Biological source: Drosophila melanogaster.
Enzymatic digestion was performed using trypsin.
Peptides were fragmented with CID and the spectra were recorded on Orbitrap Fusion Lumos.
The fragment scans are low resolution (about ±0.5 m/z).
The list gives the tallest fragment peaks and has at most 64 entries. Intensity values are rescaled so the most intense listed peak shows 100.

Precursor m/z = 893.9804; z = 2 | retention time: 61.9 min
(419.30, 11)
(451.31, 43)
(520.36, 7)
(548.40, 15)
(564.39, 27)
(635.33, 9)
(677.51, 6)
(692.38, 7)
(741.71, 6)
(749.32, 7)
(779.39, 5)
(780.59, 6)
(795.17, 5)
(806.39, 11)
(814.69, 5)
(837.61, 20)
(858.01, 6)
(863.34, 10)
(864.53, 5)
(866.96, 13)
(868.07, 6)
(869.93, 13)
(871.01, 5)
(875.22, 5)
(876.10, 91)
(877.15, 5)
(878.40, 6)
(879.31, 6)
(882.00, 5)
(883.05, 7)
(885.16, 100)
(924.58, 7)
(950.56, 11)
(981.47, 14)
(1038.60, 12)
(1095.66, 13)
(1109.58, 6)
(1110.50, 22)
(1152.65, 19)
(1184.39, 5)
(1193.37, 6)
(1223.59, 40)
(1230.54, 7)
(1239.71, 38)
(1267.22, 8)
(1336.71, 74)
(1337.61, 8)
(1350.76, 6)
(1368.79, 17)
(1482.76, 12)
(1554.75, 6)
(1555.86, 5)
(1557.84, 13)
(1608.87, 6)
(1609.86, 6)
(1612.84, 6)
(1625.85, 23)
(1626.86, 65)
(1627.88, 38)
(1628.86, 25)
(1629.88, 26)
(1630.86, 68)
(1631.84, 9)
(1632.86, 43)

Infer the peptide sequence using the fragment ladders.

The precursor at m/z 893.9804, charge 2+, has a neutral mass of 1785.946 Da.

y series read C-terminus first; origin at water plus a proton (19.018):
y1 451.31: +432.29 = K(+304.21)
y2 564.39: +113.08 = L/I
y3 677.51: +113.12 = L/I
y4 780.59: +103.08 = C
y5 837.61: +57.02 = G
y6 924.58: +86.97 = S
y7 981.47: +56.89 = G
y8 1038.60: +57.13 = G
y9 1095.66: +57.06 = G
y10 1152.65: +56.99 = G
y11 1239.71: +87.06 = S
y12 1368.79: +129.08 = E
What remains between the final y ion and the whole peptide (MH+)? 418.16 = N with the terminal +304.21

b series from the N-terminal end, starting value H+ (1.007):
b1 419.30: +418.29 = N with the terminal +304.21
b2 548.40: +129.10 = E
b3 635.33: +86.93 = S
b4 692.38: +57.05 = G
b5 749.32: +56.94 = G
b6 806.39: +57.07 = G
b7 863.34: +56.95 = G
b8 950.56: +87.22 = S
b10 1110.50: +159.94 = a gap (could be C + G, in either order)
b11 1223.59: +113.09 = L/I
b12 1336.71: +113.12 = L/I
From the last b ion to the whole peptide (MH+, less water): 432.23 = K(+304.21)

Matched peptide: [TMTpro]-NESGGGGSGCILK[TMTpro]. Calculated mass: 1785.954 Da. These steps cannot tell L from I.

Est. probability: 0.90
Matched peaks: 451.31 = y1, 564.39 = y2, 677.51 = y3, 780.59 = y4, 837.61 = y5, 924.58 = y6, 981.47 = y7, 1038.60 = y8, 1095.66 = y9, 1152.65 = y10, 1239.71 = y11, 1368.79 = y12, 419.30 = b1, 548.40 = b2, 635.33 = b3, 692.38 = b4, 749.32 = b5, 806.39 = b6, 863.34 = b7, 950.56 = b8, 1110.50 = b10, 1223.59 = b11, 1336.71 = b12, 1350.76 = y12-H2O, 520.36 = a2, 885.16 = prec-H2O++, 864.53 = b7 M+1, 1337.61 = b12 M+1